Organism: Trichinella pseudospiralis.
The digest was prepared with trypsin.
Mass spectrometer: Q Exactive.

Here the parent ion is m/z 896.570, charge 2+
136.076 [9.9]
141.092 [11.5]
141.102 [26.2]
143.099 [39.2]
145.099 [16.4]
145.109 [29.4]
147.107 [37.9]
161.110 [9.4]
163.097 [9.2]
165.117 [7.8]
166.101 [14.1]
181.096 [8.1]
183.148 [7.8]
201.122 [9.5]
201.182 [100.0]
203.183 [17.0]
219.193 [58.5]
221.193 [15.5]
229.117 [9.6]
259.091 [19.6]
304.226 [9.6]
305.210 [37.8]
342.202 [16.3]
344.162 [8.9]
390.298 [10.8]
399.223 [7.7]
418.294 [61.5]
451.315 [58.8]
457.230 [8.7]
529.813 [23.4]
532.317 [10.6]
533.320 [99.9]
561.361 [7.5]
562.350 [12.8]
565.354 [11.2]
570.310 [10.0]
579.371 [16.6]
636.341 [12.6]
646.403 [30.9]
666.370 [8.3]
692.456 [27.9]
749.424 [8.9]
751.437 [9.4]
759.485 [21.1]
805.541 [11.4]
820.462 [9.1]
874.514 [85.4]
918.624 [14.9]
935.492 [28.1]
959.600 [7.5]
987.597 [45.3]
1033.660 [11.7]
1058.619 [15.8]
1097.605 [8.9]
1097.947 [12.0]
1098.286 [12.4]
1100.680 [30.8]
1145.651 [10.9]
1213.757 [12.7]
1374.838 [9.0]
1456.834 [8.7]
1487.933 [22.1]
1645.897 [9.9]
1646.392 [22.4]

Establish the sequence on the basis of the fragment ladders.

The neutral mass of the precursor (m/z 896.570, 2+) is 1791.125 Da.

y ladder, read from the C-terminal end, beginning with water plus a proton (19.018):
y1 451.315: +432.297 = K(+304.21)
y2 579.371: +128.056 = Q
y3 692.456: +113.085 = L/I
y4 805.541: +113.085 = L/I
y5 918.624: +113.083 = L/I
y 1374.838: +456.214 = a gap of unknown composition
Remainder from the last y ion to MH+: 417.29 = L/I with the terminal +304.21

Series: b; read from: N-terminus; start: a proton (1.007):
b1 418.294: +417.287 = L/I with the terminal +304.21
b2 533.320: +115.026 = D
b3 646.403: +113.083 = L/I
b4 759.485: +113.082 = L/I
b5 874.514: +115.029 = D
b6 987.597: +113.083 = L/I
b7 1100.680: +113.083 = L/I
b8 1213.757: +113.077 = L/I
From the end of the b ladder to the whole peptide (MH+, less water): 560.37 = possibly K(+304.21) + Q (order not shown)

The match is [iTRAQ8plex]-IDLLDLILQK[iTRAQ8plex] (calculated mass 1791.133 Da). The mass differences alone cannot distinguish L from I.

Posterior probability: 0.99
Marked peaks: 533.320 [b2], 874.514 [b5], 418.294 [b1], 451.315 [y1], 987.597 [b6], 305.210 [tag ion], 646.403 [b3], 1100.680 [b7], 692.456 [y3], 759.485 [b4], 579.371 [y2], 342.202 [int. DLL], 918.624 [y5], 562.350 [y2-NH3], 1213.757 [b8], 805.541 [y4], 565.354 [y7-NH3^2], 390.298 [a1], 229.117 [int. DL], 201.122 [int. DL-CO], 1374.838 [y9], 959.600 [a6], 561.361 [y2-H2O]